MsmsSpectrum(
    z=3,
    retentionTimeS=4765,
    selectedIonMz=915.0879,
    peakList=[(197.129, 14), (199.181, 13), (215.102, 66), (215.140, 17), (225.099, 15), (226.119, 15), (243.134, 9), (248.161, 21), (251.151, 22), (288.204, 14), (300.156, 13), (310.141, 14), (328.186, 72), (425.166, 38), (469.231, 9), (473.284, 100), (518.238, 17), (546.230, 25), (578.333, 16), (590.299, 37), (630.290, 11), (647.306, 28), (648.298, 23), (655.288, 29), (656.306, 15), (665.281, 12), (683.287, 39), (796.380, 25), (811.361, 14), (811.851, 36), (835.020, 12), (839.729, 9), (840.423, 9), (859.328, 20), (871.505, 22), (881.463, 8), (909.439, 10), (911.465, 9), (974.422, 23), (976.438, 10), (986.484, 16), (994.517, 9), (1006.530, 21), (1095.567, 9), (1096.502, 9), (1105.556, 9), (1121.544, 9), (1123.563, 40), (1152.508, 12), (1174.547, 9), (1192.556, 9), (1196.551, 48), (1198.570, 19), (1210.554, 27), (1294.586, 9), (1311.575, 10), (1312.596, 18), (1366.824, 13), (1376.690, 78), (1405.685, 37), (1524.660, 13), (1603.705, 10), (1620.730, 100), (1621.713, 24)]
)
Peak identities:
m/z 1620.730: y15
m/z 328.186: b3
m/z 215.102: b2
m/z 1196.551: y11
m/z 1123.563: b10
m/z 425.166: internal-PPDD
m/z 590.299: y5
m/z 647.306: y6
m/z 248.161: y2
m/z 986.484: b9
m/z 578.333: b5
m/z 656.306: y12++
m/z 310.141: internal-PPD
m/z 630.290: y6-NH3
m/z 1311.575: y12
m/z 909.439: y8
m/z 1603.705: y15-NH3
m/z 1105.556: b10-H2O
m/z 911.465: b8-H2O
m/z 1121.544: y10-H2O
ID: DVIIHSTYGHPPDDGTEYVGNNNTK [0.90]
Formula: C118H175N33O43 | Error: -3.7 ppm | Neutral mass: 2742.242 Da

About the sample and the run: The sample analysed here came from Schistosoma mansoni. Peptides were produced with trypsin as the protease.